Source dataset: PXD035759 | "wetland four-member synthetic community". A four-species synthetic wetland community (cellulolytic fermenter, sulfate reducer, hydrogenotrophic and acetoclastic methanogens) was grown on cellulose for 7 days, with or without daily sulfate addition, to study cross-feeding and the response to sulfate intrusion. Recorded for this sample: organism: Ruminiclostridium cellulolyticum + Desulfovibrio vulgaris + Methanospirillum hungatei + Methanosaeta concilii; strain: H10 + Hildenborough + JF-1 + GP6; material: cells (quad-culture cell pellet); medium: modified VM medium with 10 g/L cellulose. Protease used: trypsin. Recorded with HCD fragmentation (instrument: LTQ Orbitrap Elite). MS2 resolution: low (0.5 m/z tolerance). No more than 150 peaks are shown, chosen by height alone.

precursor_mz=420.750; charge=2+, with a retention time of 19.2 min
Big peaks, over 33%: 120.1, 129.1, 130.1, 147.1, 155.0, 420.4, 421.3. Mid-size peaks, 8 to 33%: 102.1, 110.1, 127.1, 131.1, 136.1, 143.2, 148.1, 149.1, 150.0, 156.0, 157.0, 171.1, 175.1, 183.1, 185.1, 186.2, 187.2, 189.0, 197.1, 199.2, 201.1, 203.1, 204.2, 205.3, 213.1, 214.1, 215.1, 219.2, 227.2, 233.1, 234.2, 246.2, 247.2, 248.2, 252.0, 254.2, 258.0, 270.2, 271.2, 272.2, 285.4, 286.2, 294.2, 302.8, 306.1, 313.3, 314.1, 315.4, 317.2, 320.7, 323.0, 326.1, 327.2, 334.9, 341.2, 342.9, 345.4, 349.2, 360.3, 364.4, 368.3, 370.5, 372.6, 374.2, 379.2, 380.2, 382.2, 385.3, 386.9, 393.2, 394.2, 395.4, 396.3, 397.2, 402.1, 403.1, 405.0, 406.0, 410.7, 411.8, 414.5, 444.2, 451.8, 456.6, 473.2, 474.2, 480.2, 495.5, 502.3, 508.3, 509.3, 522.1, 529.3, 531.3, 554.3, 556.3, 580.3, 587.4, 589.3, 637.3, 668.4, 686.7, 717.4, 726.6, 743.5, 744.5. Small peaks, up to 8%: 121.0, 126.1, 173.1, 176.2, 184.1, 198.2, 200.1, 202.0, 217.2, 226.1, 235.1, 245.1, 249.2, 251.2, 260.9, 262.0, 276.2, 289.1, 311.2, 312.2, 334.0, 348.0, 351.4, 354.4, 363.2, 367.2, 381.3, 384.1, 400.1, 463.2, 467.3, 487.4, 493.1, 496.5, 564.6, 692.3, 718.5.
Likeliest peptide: PGVNVGIGK
Est. probability: 0.99
Other candidates: -
PTMs: none
Share of listed intensity explained: 16%
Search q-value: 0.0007
Taxon: Ruminiclostridium cellulolyticum
Precursor neutral mass: 839.485 Da
Order not shown by the fragments: none
Fragment annotation:
y1-H2O+: 129.1
y1+: 147.1
b2+: 155.0
y2+: 204.2
y8+: 743.5
precursor-H2O++: 411.8
y4+: 374.2
y6+: 587.4
b4+: 368.3
b3+: 254.2
y3+: 317.2
a2+: 127.1
b7+: 637.3
b5+: 467.3